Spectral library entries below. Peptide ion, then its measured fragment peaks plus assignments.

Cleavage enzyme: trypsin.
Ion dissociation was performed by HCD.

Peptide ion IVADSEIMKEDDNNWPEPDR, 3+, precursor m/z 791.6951
110.072 10
120.081 9
129.103 30
130.066 5
130.087 4
136.076 12
143.118 5 int(VA-CO)
147.113 8
159.092 37 immonium W
171.114 4 int(VA)
173.129 4
175.120 36 y1
185.166 95 a2
199.109 4 int(PE-CO)
201.124 3
213.161 39 b2
217.082 6 int(SE)
227.103 5 int(PE)
260.144 6 int(MK)
274.103 4 int(ADS)
284.198 4 b3
286.141 3 int(VAD)
307.151 6 y5²⁺
314.098 3 int(DSE-H2O)
330.168 6 int(SEI)
332.110 5 int(DSE)
370.174 8 y3-NH3
385.137 10
387.200 35 y3
403.148 13 int(ADSE)
445.195 3 int(DSEI)
488.240 4
498.225 4 y4-H2O
502.206 4
516.238 14 y4
596.274 4 y5-NH3
613.296 100 y5
647.270 3
757.837 5 y12²⁺
758.332 5
799.376 14 y6
823.349 5 y13²⁺
823.861 4
847.327 3
880.398 4
904.407 4
913.416 5 y7
987.932 5 y16²⁺
1027.464 11 y8
1045.453 3 y17²⁺
1072.456 6 y18-NH3²⁺
1080.969 14 y18²⁺
1082.448 5
1130.504 5 y19²⁺
1134.458 4
1142.493 7 y9
1257.516 11 y10
1369.543 4 y11-NH3
1386.563 20 y11
1497.627 3 y12-NH3
1514.653 12 y12
1574.714 4 b14
1645.705 11 y13
1647.685 5
Assignment confidence: 99%

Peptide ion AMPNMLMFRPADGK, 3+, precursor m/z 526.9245
110.072 10
115.087 6
120.081 26 immonium F
127.087 100
129.103 20 y1-H2O
130.087 9 y1-NH3
136.076 17
143.118 6
147.114 12 y1
159.093 5
167.083 7
170.093 6
171.114 5
173.129 14
175.091 54 a2
175.119 8
184.109 10
185.166 5
186.125 6 y2-H2O
187.108 4 y2-NH3
187.145 3
199.181 6
201.124 5
203.086 11 b2
204.135 34 y2
212.104 52
217.139 5
218.097 10
230.131 9
245.133 4
246.091 8
258.123 4
326.120 5
343.146 22 int(MPN)
359.175 5 int(NML)
411.210 5
435.224 3
444.286 4
456.230 5 int(PNML)
459.569 5 y12³⁺
461.235 5 y8²⁺
480.246 4
487.252 10 y5
517.779 5 y9²⁺
583.299 7 y10²⁺
587.289 6
640.322 10 y11²⁺
643.354 6 y6
688.847 5 y12²⁺
718.340 9
790.425 19 y7
792.439 10
793.388 6
831.421 10
863.478 5
921.463 34 y8
923.463 5
962.462 6
1034.550 20 y9
1076.505 7
1077.529 4
1078.502 3
1165.599 11 y10
1279.636 9 y11
Assignment confidence: 99%

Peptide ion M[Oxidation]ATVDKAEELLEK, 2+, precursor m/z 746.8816
110.072 60
120.081 13
127.087 20
129.103 100 y1-H2O
130.087 43 y1-NH3
132.077 34
136.076 19
147.113 82 y1
155.082 25 b2-CH4SO
173.129 16 int(TV-CO)
175.120 40
191.086 51 a2
201.088 11 int(AE)
201.124 13 int(TV)
204.135 17
215.102 13 int(VD)
219.081 76 b2
221.129 18
226.083 21
228.135 12
240.135 18
243.109 58
253.094 23
256.130 21 b3-CH4SO
258.146 52 y2-H2O
276.157 43 y2
302.118 24 b3-H2O
320.129 20 b3
331.210 18
369.226 36
389.241 23 y3
401.187 13 b4-H2O
502.332 16
631.367 13 y5
637.849 21 y11²⁺
638.362 12
647.273 26
660.360 13
686.340 14
701.380 12
705.882 12
713.299 18
714.887 55 precursor-CH4SO²⁺
727.379 12
760.416 17 y6
799.423 12
831.450 37 y7
875.454 12
928.457 11
959.544 28 y8
991.445 21 b9
1024.507 14
1040.532 12 b10-CH4SO
1041.473 16
1046.537 13
1050.529 16
1074.574 55 y9
1103.564 18
1104.534 17 b10
1134.568 32
1156.481 26
1173.642 24 y10
1247.650 14
1274.685 21 y11
Assignment confidence: 99%

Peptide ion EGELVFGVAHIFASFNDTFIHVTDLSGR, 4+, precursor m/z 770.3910
110.072 53 immonium H
120.081 64 immonium F
130.051 12
141.067 10
169.061 29 b2-H2O
169.098 10
175.121 10 y1
185.166 12
186.089 11
187.072 36 b2
197.130 11
200.140 29
204.099 20
209.104 17 int(AH)
215.140 20 int(EL-CO)
223.157 14 int(HI-CO)
228.136 26 int(GVA)
243.136 22 int(EL)
251.151 17 int(HI)
270.110 12
298.104 43 b3-H2O
300.156 10 int(GEL)
304.166 14 int(VFG)
316.115 40 b3
322.189 11 int(AHI)
341.220 24
365.185 33
383.193 29
411.188 44 b4-H2O
429.197 12 b4
432.259 40 y4
442.732 38 y8²⁺
482.268 10
484.267 10
499.277 10 y9²⁺
510.256 10 b5-H2O
512.264 20
623.336 13 y11²⁺
625.351 24
648.333 63 y6
724.423 11
726.366 13 y19³⁺
737.874 9 y13²⁺
747.404 66 y7
802.412 9
844.503 15
845.024 10
851.109 20
851.431 39
855.429 11
873.513 11
884.461 100 y8
890.445 16 y16²⁺
901.554 9
963.976 31 y17²⁺
985.099 10
985.605 16
997.545 23 y9
1020.513 13 y18²⁺
1021.019 21 y18²⁺ iso1
1045.463 11
1144.613 14 y10
1246.727 13
2972.165 11
Assignment confidence: 99%

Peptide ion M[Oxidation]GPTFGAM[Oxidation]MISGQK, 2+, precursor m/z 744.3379
110.072 15
120.081 18 immonium F
129.103 100 y1-H2O
130.087 9 y1-NH3
136.076 21
147.113 16 y1
159.092 6
171.113 16
175.120 27
177.070 11 a2
181.098 9
183.150 10
186.124 12
199.109 9
200.140 9
205.065 13 b2
205.098 9
214.119 11
222.125 10
228.135 11
238.120 10 b3-CH4SO
239.151 21
240.134 24
257.163 13 y2-H2O
293.126 5
327.204 5
332.197 9 y3
338.220 7
354.216 8
356.231 12
371.241 21
385.153 11 b4-H2O
419.227 30 y4
486.238 5 b5-CH4SO
487.197 5
499.337 9
532.313 8 y5
557.326 9
642.311 6 y12²⁺
658.371 14
663.353 9 y6
726.388 6
742.424 30
746.393 13 y7-CH4SO
786.429 23
810.389 6 y7
817.425 6 y8-CH4SO
827.303 6
874.449 31 y9-CH4SO
881.425 7 y8
899.515 28
938.448 34 y9
940.415 11
1021.517 14 y10-CH4SO
1030.556 23
1085.519 16 y10
1087.547 8
1122.570 6 y11-CH4SO
1131.602 60
1156.676 7
1186.572 8 y11
1230.672 64
1341.693 10
1358.730 28
Assignment confidence: 95%